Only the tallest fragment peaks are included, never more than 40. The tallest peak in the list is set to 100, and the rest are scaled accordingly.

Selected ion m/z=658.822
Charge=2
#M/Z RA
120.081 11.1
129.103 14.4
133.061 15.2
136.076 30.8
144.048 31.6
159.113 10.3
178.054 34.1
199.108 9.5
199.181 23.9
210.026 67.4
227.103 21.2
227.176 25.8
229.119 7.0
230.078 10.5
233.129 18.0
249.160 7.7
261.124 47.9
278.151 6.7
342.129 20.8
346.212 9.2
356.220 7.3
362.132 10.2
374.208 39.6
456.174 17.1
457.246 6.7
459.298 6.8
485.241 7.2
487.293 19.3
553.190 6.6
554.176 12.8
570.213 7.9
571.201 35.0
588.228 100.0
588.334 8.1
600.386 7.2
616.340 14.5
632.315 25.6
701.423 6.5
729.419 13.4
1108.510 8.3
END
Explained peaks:
m/z 133.061: y1 +N
m/z 362.132: y3 +DN
m/z 588.228: y5 +PE
m/z 227.176: b2 +LL
m/z 356.220: b3 +E
m/z 616.340: b5 +PY
m/z 729.419: b6 +I
m/z 230.078: y2-NH3
m/z 570.213: y5-H2O
m/z 571.201: y5-NH3
m/z 199.181: a2
m/z 701.423: a6
m/z 342.129: int. PED
m/z 374.208: int. PYI
m/z 456.174: int. PEDN
m/z 136.076: Y immonium
Likeliest peptide: LLEPYIPEDNN
Conf.: confident, 99%
Close rivals: none
Modified residues: none; Chemical formula: C59H89N13O21; Monoisotopic mass: 1315.6296 Da; Explained intensity: 48%; Source protein: UTP:RNA uridylyltransferase 1 (URT1, O64642); Residues: 749-759; Observed mass: 1315.629 Da; Order taken from the database: P4-Y5, P7-E8, D9-N10

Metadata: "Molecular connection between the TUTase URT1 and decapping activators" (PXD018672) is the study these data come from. The sample was obtained from Arabidopsis thaliana. The sample was digested using trypsin.